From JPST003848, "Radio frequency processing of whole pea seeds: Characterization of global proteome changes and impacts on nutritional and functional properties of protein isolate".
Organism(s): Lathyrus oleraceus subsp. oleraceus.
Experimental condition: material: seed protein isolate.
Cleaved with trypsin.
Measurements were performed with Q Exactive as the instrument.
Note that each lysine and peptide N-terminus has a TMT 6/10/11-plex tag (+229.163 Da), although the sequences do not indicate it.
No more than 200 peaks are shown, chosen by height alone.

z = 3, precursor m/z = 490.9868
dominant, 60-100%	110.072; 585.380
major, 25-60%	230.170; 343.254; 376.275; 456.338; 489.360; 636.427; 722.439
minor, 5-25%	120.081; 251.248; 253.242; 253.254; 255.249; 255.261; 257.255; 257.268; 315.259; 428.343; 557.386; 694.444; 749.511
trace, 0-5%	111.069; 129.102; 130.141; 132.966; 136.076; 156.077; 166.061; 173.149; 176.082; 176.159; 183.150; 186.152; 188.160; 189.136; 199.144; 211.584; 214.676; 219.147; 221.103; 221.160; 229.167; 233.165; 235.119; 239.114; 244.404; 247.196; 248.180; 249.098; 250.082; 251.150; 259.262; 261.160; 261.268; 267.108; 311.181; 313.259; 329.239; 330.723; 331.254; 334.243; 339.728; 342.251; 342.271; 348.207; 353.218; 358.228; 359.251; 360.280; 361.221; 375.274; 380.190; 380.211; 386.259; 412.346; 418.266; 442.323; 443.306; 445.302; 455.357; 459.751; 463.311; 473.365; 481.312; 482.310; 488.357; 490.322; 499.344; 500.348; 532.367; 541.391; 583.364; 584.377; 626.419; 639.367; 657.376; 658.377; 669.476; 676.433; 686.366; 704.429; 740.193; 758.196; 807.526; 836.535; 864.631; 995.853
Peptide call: LIEHLFLK
Match confidence: very strong, 99%
Modifications: only the fixed ones; Precursor error: +0.7 ppm; Share of listed intensity explained: 73%; Cleavages seen: 7 of 7; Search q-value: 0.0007; Observed mass: 1469.939 Da
Peak labels: 110.072 -> imm. H; 120.081 -> imm. F; 130.141 -> reporter ion; 230.170 -> whole tag; 233.165 -> int. LF-CO; 239.114 -> int. EH-CO; 249.098 -> int. EH-H2O; 251.150 -> int. HL; 261.160 -> int. LF; 267.108 -> int. EH; 315.259 -> a1; 343.254 -> b1; 359.251 -> y1-NH3; 376.275 -> y1; 380.190 -> int. IEH; 418.266 -> b5²⁺; 428.343 -> a2; 456.338 -> b2; 489.360 -> y2; 557.386 -> a3; 585.380 -> b3; 636.427 -> y3; 694.444 -> a4; 704.429 -> b4-H2O; 722.439 -> b4; 749.511 -> y4